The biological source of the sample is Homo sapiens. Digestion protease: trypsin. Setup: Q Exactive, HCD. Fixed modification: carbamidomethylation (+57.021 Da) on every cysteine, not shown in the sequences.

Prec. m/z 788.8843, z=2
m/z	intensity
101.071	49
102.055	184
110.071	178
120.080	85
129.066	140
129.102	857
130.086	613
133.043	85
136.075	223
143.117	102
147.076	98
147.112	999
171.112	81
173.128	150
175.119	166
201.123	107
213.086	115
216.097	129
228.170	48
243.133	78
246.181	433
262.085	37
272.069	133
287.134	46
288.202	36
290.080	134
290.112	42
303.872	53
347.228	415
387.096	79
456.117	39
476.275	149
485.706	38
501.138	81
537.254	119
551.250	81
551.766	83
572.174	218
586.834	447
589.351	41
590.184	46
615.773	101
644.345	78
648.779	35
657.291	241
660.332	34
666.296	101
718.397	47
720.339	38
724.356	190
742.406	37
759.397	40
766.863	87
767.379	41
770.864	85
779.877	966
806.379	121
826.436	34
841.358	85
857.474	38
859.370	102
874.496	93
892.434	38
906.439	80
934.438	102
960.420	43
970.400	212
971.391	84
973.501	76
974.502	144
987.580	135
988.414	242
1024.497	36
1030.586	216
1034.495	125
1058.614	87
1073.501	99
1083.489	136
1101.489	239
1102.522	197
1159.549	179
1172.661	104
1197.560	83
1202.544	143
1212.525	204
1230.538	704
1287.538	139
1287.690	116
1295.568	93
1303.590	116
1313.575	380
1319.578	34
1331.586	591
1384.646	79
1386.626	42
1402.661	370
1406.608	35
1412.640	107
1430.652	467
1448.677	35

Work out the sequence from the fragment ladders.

For precursor m/z 788.8843 and charge 2+: neutral mass 1575.754 Da.

y series | from C-terminus | start H2O + H+ (19.018):
y1 147.112: +128.094 = K
y2 246.181: +99.069 = V
y3 347.228: +101.047 = T
y4 476.275: +129.047 = E
y5 589.351: +113.076 = L/I
y6 718.397: +129.046 = E
y7 874.496: +156.099 = R
y8 987.580: +113.084 = L/I
y9 1058.614: +71.034 = A
y10 1172.661: +114.047 = N
y11 1287.690: +115.029 = D
Final y -> MH+: 289.07 = a gap that fits C(+57.02) + E (order open)

b series, N-terminal end first, starting from the mass of a proton (1.007):
b2 290.080: +289.073 = a gap that fits C(+57.02) + E (order open)
b? 590.184: +300.104 = a gap that fits H + Y, or N + W (order open)
b? 859.370: +269.186 = a gap that fits L/I + R (order open)
b? 988.414: +129.044 = E
b? 1101.489: +113.075 = L/I
b? 1230.538: +129.049 = E
b? 1331.586: +101.048 = T
b? 1430.652: +99.066 = V
Remaining mass between the last b ion and MH+ - H2O: 128.10 = K

The steps fix [gap 289.073]DNALRELETVK, where a mass stands for residues that they leave open. L is written for L/I.

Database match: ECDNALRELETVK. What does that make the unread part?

289.073 Da is EC[Carbamidomethyl], whose residues add up to 289.073.
The whole peptide comes to 1575.756 Da, against 1575.754 measured.

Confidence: 0.99
Annotated peaks:
y1: 147.112
p-H2O²⁺: 779.877
y1-H2O: 129.102
b10: 1230.538
y1-NH3: 130.086
b11: 1331.586
b12: 1430.652
y10²⁺: 586.834
y2: 246.181
y3: 347.228
b11-H2O: 1313.575
a12: 1402.661
b8: 988.414
b11-H2O²⁺: 657.291
b9: 1101.489
b5-H2O: 572.174
b8-H2O: 970.400
b10-H2O: 1212.525
y12²⁺: 724.356
a1: 102.055
internal-TV-CO: 173.128
y4: 476.275
a10: 1202.544
b9-H2O: 1083.489
y8: 987.580
b2: 290.080
b2-H2O: 272.069
y11: 1287.690
a11: 1303.590
b12-H2O: 1412.640
internal-TV: 201.123
y10: 1172.661
b7: 859.370
b11²⁺: 666.296
b10²⁺: 615.773
a9: 1073.501
y7: 874.496
y9: 1058.614
b7-H2O: 841.358
immonium C(cam): 133.043
b8-NH3: 971.391
b9²⁺: 551.250
b4-H2O: 501.138
b3-H2O: 387.096
internal-EL: 243.133
y11²⁺: 644.345
y2-H2O: 228.170
y6: 718.397
b5: 590.184
a8: 960.420
y5: 589.351
b8-H2O²⁺: 485.706
y7-NH3: 857.474
a2: 262.085